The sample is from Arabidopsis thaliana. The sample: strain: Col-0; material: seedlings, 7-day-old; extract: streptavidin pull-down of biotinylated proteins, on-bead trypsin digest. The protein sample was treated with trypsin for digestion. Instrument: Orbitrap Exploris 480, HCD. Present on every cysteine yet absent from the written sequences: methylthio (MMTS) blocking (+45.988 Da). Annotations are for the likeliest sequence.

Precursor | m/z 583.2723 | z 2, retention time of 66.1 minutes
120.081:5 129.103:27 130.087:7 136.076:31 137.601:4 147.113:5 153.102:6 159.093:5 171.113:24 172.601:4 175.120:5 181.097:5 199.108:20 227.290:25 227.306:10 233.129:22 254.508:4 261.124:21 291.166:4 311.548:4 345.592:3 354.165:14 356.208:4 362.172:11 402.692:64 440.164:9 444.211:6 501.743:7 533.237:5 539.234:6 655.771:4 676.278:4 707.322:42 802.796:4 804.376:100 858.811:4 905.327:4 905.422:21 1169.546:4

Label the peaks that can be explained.
129.10: y1-H2O; 130.09: y1-NH3; 136.08: Imm-Y; 147.11: y1; 171.11: int. AV; 181.10: int. PT-H2O; 199.11: int. PT; 233.13: a2; 261.12: b2; 291.17: y3; 354.17: y7++; 362.17: b3; 402.69: y8++; 440.16: y4; 444.21: y9-H2O++; 501.74: y10++; 539.23: y5; 707.32: y7; 804.38: y8; 905.42: y9

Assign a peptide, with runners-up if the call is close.
YPTPPAVCSGK, 0.99